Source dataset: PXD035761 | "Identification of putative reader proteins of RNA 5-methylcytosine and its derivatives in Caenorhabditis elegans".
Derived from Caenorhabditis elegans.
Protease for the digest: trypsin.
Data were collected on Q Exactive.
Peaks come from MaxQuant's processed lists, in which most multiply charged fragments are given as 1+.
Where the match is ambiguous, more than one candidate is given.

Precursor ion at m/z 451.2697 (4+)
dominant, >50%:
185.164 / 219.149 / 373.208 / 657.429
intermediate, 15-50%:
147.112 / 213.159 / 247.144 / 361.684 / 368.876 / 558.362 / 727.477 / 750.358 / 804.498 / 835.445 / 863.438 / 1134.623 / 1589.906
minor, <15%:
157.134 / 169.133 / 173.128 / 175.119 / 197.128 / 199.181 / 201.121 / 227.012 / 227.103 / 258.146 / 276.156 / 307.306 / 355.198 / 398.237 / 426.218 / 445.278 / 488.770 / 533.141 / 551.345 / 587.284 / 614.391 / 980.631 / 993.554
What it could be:
#1 IVPFRGEYLLLKPEK | fairly confident
PTMs: none | Share of listed intensity explained: 38% | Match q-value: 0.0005 | Precursor neutral mass: 1801.050 Da
Peak annotations:
y1+	147.112
a2+	185.164
b2+	213.159
y2-H2O+	258.146
y2+	276.156
y3-H2O+	355.198
y3+	373.208
y5+	614.391
y6+	727.477
int PFRGEY	750.358
y13+	1589.906